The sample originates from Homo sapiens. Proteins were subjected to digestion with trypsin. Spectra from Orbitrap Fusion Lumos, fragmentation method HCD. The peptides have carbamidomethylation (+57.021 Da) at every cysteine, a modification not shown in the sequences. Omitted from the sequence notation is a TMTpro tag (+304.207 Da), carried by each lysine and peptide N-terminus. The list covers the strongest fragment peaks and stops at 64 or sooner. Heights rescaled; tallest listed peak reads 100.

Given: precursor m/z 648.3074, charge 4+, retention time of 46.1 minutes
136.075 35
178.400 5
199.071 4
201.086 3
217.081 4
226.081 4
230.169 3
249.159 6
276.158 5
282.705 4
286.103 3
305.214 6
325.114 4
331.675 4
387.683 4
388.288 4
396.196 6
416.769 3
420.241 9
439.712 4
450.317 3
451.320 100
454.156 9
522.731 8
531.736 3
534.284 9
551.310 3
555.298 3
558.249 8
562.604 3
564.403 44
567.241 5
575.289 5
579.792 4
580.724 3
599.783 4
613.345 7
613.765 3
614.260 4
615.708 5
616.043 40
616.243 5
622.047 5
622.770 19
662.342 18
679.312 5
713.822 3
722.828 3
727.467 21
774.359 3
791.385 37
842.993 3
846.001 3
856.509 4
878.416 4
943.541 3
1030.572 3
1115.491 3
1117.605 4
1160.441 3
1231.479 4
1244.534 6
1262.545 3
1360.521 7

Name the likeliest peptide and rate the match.
DNQESS[Phospho]DAELSSSEYIK
Confidence: confident, 98%

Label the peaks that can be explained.
136.075 → immonium Y
199.071 → int. ES-H2O
201.086 → int. AE
217.081 → int. ES
282.705 → y2++
305.214 → tag ion
420.241 → b1
451.320 → y1
534.284 → b2
564.403 → y2
662.342 → b3
727.467 → y3
774.359 → b4-NH3
791.385 → b4
856.509 → y4
878.416 → b5
943.541 → y5
1030.572 → y6
1117.605 → y7
1160.441 → b7
1231.479 → b8
1262.545 → b9-H3PO4
1360.521 → b9

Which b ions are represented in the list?
b1, b2, b3, b4, b5, b7, b8 and b9.

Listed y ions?
y1, y2, y3, y4, y5, y6 and y7.